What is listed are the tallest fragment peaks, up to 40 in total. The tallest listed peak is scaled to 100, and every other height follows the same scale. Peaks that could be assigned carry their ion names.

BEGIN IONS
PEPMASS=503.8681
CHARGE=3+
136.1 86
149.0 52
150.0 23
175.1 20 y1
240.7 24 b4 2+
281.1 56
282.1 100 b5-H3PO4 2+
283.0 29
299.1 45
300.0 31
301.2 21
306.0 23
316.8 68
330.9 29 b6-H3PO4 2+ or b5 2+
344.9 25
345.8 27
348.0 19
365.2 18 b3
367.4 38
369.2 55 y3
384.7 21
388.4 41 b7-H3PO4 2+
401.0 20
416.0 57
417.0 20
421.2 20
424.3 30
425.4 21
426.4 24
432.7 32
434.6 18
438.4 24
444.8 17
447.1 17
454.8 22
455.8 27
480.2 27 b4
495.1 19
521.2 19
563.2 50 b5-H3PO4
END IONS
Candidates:
1. ARHDT[Phospho]PDTS[Phospho]PPR	85%
2. ARHDT[Phospho]PDT[Phospho]SPPR	10%
Localization is not certain.
Mods: phosphorylation on T5 and phosphorylation on S9
Chemical formula: C55H90N20O26P2
Monoisotopic mass: 1508.5810 Da
Error: +0.9 ppm
Share of listed intensity explained: 28%
Protein match: BUD13 homolog (Bud13, Q8R149)
Protein positions: 153-164
Protein's organism: Mus musculus
Neutral mass: 1508.582 Da

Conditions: Sample origin: Mus musculus. Recorded for this sample: material: endothelial cells; extract: phosphopeptide enrichment, TiO2. Instrument = Orbitrap Fusion Lumos. Fragment masses are of low resolution, good to about 0.5 m/z.